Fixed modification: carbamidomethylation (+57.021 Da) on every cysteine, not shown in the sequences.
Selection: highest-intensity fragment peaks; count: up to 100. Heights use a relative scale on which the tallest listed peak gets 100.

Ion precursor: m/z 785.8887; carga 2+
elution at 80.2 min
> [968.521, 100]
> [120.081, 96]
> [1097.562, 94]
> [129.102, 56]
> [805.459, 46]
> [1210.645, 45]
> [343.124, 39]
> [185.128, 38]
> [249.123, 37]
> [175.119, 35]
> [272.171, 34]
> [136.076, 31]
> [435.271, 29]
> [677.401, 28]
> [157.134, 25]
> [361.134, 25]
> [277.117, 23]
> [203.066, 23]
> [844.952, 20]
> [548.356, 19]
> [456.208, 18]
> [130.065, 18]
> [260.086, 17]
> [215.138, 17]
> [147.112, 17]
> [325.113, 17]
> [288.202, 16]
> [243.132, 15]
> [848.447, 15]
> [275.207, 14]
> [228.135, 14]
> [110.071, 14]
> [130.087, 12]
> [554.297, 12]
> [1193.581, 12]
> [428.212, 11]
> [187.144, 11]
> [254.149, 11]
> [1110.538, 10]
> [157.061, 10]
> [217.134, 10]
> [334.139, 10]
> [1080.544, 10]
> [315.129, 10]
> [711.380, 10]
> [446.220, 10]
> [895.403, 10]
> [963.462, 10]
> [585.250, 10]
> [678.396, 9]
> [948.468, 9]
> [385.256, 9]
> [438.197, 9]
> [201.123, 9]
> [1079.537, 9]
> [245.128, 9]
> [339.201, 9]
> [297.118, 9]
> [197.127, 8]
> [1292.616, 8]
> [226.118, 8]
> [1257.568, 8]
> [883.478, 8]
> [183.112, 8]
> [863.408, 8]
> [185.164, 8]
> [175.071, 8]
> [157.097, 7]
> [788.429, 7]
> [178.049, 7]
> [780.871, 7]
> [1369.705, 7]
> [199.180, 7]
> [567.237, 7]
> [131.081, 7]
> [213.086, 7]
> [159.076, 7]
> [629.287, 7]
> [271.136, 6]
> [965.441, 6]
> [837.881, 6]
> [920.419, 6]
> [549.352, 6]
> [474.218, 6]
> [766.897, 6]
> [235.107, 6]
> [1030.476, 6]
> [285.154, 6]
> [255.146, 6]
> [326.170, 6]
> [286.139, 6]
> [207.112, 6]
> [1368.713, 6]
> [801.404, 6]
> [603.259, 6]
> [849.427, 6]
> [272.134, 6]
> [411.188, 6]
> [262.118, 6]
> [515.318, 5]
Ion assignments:
175.12  y1 +R
288.20  y2 +L
435.27  y3 +F
548.36  y4 +L
677.40  y5 +E
805.46  y6 +Q
968.52  y7 +Y
1097.56  y8 +E
1210.65  y9 +L
1368.71  y11 +GT
203.07  b2 +SD
260.09  b3 +G
361.13  b4 +T
474.22  b5 +L
603.26  b6 +E
788.43  y6-NH3
1080.54  y8-NH3
343.12  b4-H2O
456.21  b5-H2O
585.25  b6-H2O
175.07  a2
446.22  a5
131.08  int GT-CO
159.08  int GT
187.14  int TL-CO
197.13  int TL-H2O
215.14  int TL
243.13  int LE
120.08  imm. F
136.08  imm. Y
1369.71  y11 M+1
Candidate sequences:
#1 SDGTLEYQELFLR | very high, 99%
Share of listed intensity explained: 50%
Bond coverage: 11 of 12
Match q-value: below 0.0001
Species: Nasonia vitripennis
Neutral mass: 1569.763 Da

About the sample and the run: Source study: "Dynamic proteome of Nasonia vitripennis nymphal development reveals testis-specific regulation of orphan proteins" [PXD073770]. The specimen is from Nasonia vitripennis. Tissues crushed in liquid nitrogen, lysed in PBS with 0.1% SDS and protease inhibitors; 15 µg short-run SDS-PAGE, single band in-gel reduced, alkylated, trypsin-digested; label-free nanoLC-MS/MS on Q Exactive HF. Digestion was done with trypsin. The peptides were measured on Q Exactive HF.